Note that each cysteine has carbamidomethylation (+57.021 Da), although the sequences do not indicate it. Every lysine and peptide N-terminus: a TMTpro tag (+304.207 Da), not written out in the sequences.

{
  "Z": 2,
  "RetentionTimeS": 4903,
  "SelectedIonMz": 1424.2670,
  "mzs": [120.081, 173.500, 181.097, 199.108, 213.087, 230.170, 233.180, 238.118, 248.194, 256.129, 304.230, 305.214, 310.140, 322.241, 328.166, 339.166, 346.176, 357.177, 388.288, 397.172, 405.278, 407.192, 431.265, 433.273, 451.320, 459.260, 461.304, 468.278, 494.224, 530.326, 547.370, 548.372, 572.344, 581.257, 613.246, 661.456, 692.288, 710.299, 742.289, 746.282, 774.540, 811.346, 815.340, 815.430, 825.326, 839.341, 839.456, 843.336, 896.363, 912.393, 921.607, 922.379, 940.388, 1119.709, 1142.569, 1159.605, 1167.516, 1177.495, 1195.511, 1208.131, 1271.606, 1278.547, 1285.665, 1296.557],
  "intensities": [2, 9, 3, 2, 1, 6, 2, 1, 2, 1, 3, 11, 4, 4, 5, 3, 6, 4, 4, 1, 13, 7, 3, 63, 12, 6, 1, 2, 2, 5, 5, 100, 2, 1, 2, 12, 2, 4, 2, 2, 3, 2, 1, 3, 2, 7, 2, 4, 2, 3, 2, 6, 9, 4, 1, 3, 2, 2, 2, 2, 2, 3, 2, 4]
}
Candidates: {"QPPPDSSEETPSATPTFIIPK": "99%"}
Error: -0.2 ppm; Bond coverage: 11 of 20; Taxon: Rattus norvegicus; Precursor neutral mass: 2846.519 Da; Stretches of unproven order: P3-D5, S6-E8, T10-T14, P15-T16
Assigned peaks: 120.08 (immonium F), 181.10 (internal TP-H2O), 199.11 (internal TP), 213.09 (internal PD), 238.12 (internal PSA-H2O), 256.13 (internal PSA), 305.21 (whole tag), 310.14 (internal PPD), 328.17 (internal PTF-H2O), 346.18 (internal PTF), 357.18 (internal TPSA), 397.17 (internal PPDS), 405.28 (a1), 407.19 (internal PPPD), 433.27 (b1), 451.32 (y1), 459.26 (internal PTFI), 494.22 (internal PPPDS), 530.33 (b2), 548.37 (y2), 572.34 (internal PTFII), 581.26 (internal PPPDSS), 613.25 (internal PPDSSE), 661.46 (y3), 774.54 (y4), 839.46 (b5), 921.61 (y5), 1119.71 (y7), 1142.57 (b8), 1159.61 (y19++), 1208.13 (y20++), 1271.61 (b9)

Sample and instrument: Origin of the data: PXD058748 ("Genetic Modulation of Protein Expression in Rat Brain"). The sample under study is from Rattus norvegicus. Experimental condition: material: whole brain. The digesting enzyme was trypsin. Mass spectrometer Orbitrap Fusion, fragmentation HCD.